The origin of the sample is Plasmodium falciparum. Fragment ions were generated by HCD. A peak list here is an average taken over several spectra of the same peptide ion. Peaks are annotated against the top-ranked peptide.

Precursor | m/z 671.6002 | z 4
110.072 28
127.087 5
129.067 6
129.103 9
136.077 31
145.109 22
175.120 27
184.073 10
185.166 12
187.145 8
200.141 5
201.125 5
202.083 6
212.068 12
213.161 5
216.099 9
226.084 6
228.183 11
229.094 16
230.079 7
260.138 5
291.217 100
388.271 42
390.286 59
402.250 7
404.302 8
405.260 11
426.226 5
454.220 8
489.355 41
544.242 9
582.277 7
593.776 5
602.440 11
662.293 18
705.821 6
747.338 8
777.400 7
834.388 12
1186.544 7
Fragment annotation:
291.217  y1
390.286  y2
489.355  y3
602.440  y4
260.138  b1
454.220  b3
582.277  b4
544.242  b8++
1186.544  b9
593.776  b9++
705.821  b11++
834.388  b14++
747.338  b12-H2O++
426.226  a3
184.073  int(NS-H2O)
185.166  int(LV-CO)
201.125  int(TV)
202.083  int(NS)
213.161  int(LV)
229.094  int(NN)
110.072  immonium H
136.077  immonium Y
145.109  tag ion
Proposed sequence: [iTRAQ4plex]-DGHQYNNNVHSTVGVNNSLVVK[iTRAQ4plex]
Estimated probability: 0.99
Elemental formula: C109[13C]6H183N35[15N]2O37; Calculated mass: 2682.3718 Da; Bond coverage: 11 of 21; Order taken from the database: G2-H3, Y5-N8, H10-S11, T12-G14, V15-S18